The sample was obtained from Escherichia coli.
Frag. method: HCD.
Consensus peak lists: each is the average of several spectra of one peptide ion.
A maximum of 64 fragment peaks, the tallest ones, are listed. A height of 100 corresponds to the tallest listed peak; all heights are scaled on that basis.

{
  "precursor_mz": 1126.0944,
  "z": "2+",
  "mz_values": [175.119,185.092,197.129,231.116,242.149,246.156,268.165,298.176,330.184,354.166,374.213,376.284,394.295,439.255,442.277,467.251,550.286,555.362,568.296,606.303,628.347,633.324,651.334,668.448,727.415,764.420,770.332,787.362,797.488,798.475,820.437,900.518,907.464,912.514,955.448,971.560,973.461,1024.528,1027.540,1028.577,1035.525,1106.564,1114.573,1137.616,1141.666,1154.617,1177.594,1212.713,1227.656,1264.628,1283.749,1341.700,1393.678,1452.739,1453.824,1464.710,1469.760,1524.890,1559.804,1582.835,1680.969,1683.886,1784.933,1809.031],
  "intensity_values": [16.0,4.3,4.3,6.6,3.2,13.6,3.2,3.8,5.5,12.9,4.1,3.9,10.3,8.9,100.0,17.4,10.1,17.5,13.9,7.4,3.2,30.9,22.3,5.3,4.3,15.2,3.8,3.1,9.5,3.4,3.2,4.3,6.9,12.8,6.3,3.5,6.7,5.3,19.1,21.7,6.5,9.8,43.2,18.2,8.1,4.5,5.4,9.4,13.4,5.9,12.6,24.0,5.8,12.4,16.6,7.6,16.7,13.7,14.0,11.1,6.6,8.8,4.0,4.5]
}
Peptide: Q(pyro)ELLTTLQNLSN(deam)DELLPVAR
Match probability: 99%
Modifications: cyclisation to pyroglutamate on Q1 and deamidation on N12
Calculated monoisotopic mass: 2250.1743 Da
Intensity explained: 62%
Backbone bonds with an ion: 16 of 19
Peak assignments: 442.277 is y4, 1114.573 is y10, 1341.700 is y12, 651.334 is b6-H2O, 1027.540 is y9, 1137.616 is b10, 555.362 is y5, 467.251 is b4, 1469.760 is y13, 175.119 is y1, 764.420 is b7-H2O, 568.296 is b5, 246.156 is y2, 1227.656 is y11, 354.166 is b3, 912.514 is y8, 1452.739 is y13-NH3, 1582.835 is y14, 550.286 is b5-H2O, 797.488 is y7, 439.255 is a4, 1683.886 is y15, 668.448 is y6, 1024.528 is b9, 197.129 is internal PV, 1784.933 is y16, 242.149 is internal LQ, 268.165 is internal PVA